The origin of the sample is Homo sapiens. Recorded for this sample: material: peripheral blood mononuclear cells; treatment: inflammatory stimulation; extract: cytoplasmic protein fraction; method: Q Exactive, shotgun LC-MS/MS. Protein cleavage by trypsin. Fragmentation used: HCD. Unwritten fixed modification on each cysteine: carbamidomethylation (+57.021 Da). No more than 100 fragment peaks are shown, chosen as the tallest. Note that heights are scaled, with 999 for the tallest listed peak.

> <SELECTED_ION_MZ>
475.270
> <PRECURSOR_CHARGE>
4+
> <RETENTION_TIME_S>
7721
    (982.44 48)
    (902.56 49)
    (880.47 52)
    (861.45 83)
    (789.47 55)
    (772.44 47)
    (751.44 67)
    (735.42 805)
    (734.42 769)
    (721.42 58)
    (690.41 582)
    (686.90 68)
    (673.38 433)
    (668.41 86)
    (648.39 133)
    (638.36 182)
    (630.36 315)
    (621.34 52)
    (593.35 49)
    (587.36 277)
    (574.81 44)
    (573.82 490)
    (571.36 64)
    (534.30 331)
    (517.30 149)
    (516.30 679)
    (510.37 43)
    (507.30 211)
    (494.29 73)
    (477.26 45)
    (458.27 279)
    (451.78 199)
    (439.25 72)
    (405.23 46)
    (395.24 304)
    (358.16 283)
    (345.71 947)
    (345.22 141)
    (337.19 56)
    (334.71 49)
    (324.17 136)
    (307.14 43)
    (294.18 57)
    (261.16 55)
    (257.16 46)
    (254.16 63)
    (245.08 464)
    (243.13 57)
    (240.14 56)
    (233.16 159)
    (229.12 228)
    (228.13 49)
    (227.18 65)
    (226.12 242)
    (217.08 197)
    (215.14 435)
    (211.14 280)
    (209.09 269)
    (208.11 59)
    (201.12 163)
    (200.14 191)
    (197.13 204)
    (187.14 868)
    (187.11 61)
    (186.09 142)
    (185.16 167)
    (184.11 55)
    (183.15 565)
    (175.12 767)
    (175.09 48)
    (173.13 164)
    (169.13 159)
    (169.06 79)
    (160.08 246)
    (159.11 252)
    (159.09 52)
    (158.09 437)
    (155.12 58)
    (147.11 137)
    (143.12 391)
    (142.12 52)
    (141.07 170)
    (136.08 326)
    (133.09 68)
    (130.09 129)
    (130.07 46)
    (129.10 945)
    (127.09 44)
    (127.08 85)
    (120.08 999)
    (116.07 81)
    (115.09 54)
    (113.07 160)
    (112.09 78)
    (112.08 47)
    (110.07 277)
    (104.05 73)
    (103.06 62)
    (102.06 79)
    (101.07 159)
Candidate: NANKPLLDEIVPVYRR as its M+1 isotope (strong)
Chemical formula: C85H141N25O24; Calculated mass: 1896.0581 Da; Matched intensity: 57%; Cleavages seen: 12 of 15; From protein: Golgi resident protein GCP60 (ACBD3, Q9H3P7); Protein positions: 470-485; Measured neutral mass: 1897.051 Da (M+1 peak); Residues whose order the peaks leave open: N1-A2, N3-K4, Y14-R15
Explained peaks: y5^2 at 345.71, y12^2 at 735.42, b7-17 at 734.42, y1 at 175.12, y8^2 at 516.30, y5 at 690.41, int PL-28 at 183.15, y9^2 at 573.82, int DE at 245.08, a2 at 158.09, int EI-28 at 215.14, y5-17 at 673.38, imm(Y) at 136.08, y10^2 at 630.36, y6^2 at 395.24, int LDE at 358.16, int PL at 211.14, y11^3 at 458.27, int LD at 229.12, y8-18^2 at 507.30, int VP at 197.13, y7^2 at 451.78, int DE-28 at 217.08, b6 at 638.36, int LD-28 at 201.12, int VP-28 at 169.13, b2 at 186.09, imm(E) at 102.06, b2-17 at 169.06, imm(R-17) at 112.09, y3 at 494.29, int PLLD at 439.25, y11^2 at 686.90, b7 at 751.44, int LL at 227.18, int EI at 243.13, y5-17^2 at 337.19, y6 at 789.47, b6-17 at 621.34, y7 at 902.56, y4 at 593.35, y6-17 at 772.44, y3-17 at 477.26